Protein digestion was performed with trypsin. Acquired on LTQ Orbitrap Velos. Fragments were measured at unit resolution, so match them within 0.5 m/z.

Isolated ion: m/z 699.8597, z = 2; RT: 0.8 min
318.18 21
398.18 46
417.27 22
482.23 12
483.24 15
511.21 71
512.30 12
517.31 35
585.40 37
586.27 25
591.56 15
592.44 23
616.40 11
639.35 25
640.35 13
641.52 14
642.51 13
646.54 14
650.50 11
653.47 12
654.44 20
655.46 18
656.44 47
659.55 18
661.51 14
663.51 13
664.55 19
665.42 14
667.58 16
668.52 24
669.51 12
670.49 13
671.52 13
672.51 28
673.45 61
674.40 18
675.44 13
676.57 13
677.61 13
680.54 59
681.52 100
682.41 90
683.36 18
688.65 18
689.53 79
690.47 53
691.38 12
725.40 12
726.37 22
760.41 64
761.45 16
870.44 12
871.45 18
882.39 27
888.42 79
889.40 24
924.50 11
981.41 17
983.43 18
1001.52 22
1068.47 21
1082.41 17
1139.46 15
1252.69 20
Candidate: (+26)-AGDQIQSGVDAAIK (moderate, 80%)
Ion assignments:
398.18 b4
483.24 a5
511.21 b5
512.30 b5 13C
517.31 y5
616.40 y6
639.35 b6
640.35 b6 13C
673.45 y7
674.40 y7 13C
726.37 b7
760.41 y8
761.45 y8 13C
870.44 y9-H2O
871.45 y9-NH3
882.39 b9
888.42 y9
889.40 y9 13C
1001.52 y10
1068.47 b11
1139.46 b12
1252.69 b13